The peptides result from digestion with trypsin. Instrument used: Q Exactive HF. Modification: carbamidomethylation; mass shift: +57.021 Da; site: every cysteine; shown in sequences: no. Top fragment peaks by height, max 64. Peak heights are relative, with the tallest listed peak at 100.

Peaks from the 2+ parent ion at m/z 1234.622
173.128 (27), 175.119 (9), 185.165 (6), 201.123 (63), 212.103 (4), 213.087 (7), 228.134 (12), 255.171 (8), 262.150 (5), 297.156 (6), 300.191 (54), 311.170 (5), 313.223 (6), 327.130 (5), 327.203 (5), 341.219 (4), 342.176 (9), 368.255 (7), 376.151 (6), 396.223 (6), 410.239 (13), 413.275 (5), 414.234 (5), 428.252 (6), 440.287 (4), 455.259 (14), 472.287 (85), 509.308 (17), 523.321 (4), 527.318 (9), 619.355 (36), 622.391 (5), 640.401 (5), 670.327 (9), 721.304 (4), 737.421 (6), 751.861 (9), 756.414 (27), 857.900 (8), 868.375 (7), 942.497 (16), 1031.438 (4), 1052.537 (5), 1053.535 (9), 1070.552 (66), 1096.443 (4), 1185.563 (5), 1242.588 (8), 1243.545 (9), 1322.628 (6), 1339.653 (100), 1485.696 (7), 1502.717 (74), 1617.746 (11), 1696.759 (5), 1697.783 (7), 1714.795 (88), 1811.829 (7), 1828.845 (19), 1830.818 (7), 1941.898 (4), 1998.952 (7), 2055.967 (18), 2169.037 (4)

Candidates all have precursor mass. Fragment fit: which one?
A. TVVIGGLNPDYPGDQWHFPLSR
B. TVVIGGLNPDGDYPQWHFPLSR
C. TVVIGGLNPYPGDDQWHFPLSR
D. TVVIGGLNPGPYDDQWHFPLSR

A

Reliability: 0.99
Assigned peaks: y11 at 1339.65, y14 at 1714.80, y4 at 472.29, y12 at 1502.72, y8 at 1070.55, b2 at 201.12, b3 at 300.19, y5 at 619.36, y6 at 756.41, a2 at 173.13, y15 at 1828.85, y18 at 2055.97, b6-H2O at 509.31, y7 at 942.50, y4-NH3 at 455.26, int LN at 228.13, y13 at 1617.75, b6 at 527.32, y1 at 175.12, y12^2 at 751.86, y11^2 at 670.33, int GGLN at 342.18, y10 at 1242.59, y14^2 at 857.90, y12-NH3 at 1485.70, int PD at 213.09, y17 at 1998.95, y11-NH3 at 1322.63, int PDY at 376.15, b8-NH3 at 737.42, b7-H2O at 622.39, int VIGG at 327.20, y8-H2O at 1052.54, b7 at 640.40, y2 at 262.15, b4 at 413.28, int NPD at 327.13, int PGDQWH at 721.30, int NP at 212.10, y19 at 2169.04, int IGGL at 341.22